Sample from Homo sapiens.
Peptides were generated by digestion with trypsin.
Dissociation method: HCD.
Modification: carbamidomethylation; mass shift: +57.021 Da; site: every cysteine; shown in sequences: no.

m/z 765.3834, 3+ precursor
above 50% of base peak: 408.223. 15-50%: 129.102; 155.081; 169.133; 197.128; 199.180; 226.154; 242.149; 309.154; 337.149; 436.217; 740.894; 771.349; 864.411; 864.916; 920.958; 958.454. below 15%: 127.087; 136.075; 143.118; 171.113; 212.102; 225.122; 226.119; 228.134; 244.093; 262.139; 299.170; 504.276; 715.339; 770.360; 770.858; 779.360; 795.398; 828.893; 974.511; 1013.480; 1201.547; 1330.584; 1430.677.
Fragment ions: {"y1-H2O": 129.102, "Y immonium": 136.075, "internal AGP": 226.119, "y2": 262.139, "internal AVQ": 299.170, "b4-NH3": 337.149, "b5-NH3": 436.217, "y4": 504.276, "y13-H2O^2+": 770.360, "y13-H2O^2+ isotope": 770.858, "y13^2+": 779.360, "y7": 795.398, "y14^2+": 828.893, "y15^2+": 864.411, "y15^2+ isotope": 864.916, "y16^2+": 920.958, "y8": 958.454, "y10": 1201.547, "y11": 1330.584}
Putative peptide: QAGPVIAVQVENEYGSFNKDK at M+1
Reliability: high, 85%
PTMs: none; Theoretical neutral mass: 2292.1386 Da; Share of listed intensity explained: 42%; Bonds covered: 10 of 20; Source protein: Beta-galactosidase-1-like protein 3 (GLB1L3, Q8NCI6); Species: Homo sapiens; Observed mass: 2293.128 Da (M+1 peak); Residues the ladder does not order: Q1-V5, Q9-V10, N12-E13, G15-F17, N18-K19, D20-K21